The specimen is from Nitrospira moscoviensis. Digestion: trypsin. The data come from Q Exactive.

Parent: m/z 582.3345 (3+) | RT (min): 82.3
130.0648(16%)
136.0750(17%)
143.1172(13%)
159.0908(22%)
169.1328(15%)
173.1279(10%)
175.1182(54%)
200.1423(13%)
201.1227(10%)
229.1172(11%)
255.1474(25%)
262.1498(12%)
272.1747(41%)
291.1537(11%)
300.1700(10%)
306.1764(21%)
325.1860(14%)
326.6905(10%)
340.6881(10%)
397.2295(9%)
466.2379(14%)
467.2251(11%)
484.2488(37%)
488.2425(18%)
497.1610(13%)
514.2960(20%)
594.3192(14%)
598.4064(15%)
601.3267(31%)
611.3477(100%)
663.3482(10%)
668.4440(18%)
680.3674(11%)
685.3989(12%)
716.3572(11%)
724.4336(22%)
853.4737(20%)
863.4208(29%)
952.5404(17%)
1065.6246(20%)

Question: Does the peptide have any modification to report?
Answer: No, nothing to report.

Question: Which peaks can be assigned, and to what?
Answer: y1 (175.12), y4 (514.30), y5 (611.35), y5²⁺ (306.18), y6 (724.43), y7 (853.47), y8 (952.54), y9 (1065.62), b5 (484.25), b7 (680.37), y5-NH3 (594.32), b5-H2O (466.24), b5-NH3 (467.23), b7-NH3 (663.35), internal-VE-CO (201.12), internal-VE (229.12), internal-INP (325.19)

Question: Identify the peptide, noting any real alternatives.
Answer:
#1 QAGINPVLVEIPPLER (almost certain)
Probable co-eluting peptide: WLFDIPESR [z=2] - y2 (262.15), b2 (300.17), y4 (488.24), y5 (601.33), y6 (716.36), y7 (863.42)